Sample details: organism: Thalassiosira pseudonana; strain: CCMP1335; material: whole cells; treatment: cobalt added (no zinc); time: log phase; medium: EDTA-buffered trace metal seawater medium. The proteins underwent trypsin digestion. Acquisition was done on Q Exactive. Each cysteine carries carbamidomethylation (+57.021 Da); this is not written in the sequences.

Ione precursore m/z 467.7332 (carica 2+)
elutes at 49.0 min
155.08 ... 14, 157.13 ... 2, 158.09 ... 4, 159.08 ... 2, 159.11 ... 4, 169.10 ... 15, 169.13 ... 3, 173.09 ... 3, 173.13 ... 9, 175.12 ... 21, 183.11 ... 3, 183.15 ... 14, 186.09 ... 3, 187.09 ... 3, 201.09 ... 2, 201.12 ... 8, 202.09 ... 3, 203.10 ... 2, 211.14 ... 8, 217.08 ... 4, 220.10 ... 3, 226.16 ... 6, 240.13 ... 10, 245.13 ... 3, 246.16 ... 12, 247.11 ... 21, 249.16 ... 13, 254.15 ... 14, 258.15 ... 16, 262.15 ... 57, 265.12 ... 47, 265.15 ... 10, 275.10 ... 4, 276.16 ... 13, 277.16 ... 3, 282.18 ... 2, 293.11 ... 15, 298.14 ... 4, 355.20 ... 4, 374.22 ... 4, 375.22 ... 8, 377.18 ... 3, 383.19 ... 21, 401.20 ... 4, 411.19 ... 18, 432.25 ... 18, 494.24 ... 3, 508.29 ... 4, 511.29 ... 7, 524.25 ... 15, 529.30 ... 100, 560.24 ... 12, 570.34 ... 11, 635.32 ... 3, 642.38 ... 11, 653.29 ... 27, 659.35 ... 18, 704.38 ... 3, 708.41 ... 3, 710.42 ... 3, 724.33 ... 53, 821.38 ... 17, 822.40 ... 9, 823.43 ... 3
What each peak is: 158.09: y1-NH3 | 175.12: y1 | 183.15: a2 | 211.14: b2 | 245.13: y2-NH3 | 262.15: y2 | 282.18: b3 | 298.14: int PAE | 377.18: y3 | 411.19: y7++ | 524.25: y4 | 560.24: int PAEFD | 653.29: y5 | 724.33: y6 | 821.38: y7
Match: LPAEFDSR
How sure: confident, 99%
Other contenders: none found
Calculated mass: 933.4556 Da; Intensity explained: 34%; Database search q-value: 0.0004; Residues whose order the peaks leave open: none